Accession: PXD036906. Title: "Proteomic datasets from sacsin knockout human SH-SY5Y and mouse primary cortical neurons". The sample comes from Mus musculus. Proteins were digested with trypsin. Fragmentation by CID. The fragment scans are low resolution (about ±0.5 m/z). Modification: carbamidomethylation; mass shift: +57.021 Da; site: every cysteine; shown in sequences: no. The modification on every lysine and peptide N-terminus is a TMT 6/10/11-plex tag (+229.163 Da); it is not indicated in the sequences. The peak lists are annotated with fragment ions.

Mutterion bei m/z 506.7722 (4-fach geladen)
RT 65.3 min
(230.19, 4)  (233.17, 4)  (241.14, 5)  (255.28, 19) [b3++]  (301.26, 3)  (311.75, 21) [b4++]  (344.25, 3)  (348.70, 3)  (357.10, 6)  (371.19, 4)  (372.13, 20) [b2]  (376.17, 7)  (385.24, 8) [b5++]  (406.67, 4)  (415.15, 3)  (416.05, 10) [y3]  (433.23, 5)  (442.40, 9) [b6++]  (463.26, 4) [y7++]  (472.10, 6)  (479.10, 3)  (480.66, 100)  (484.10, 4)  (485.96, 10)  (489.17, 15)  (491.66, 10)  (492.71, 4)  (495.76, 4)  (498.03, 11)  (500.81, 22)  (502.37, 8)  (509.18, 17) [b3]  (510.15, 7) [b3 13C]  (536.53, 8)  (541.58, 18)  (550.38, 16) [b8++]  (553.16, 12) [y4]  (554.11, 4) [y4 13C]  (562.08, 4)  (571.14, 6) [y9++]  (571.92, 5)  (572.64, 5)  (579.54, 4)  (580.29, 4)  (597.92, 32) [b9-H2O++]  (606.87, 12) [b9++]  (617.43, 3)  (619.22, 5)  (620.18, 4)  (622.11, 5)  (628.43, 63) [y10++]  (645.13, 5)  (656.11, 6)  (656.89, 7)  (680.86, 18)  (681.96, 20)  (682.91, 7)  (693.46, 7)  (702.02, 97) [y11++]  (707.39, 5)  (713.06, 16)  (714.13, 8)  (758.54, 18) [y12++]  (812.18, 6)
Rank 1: AAHIFNESLVCHQIR
Confidence: 99%
Modifications: only the fixed ones; Formula: C86[13C]4H143N26[15N]O24S; Bond coverage: 9 of 14; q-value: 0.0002; From protein: Unconventional myosin-Ib (Myo1b, P46735); Protein positions: 603-617; Species: Mus musculus; Measured neutral mass: 2023.060 Da; Residues whose order the peaks leave open: A1-A2, E7-S8, V10-C11, Q13-R15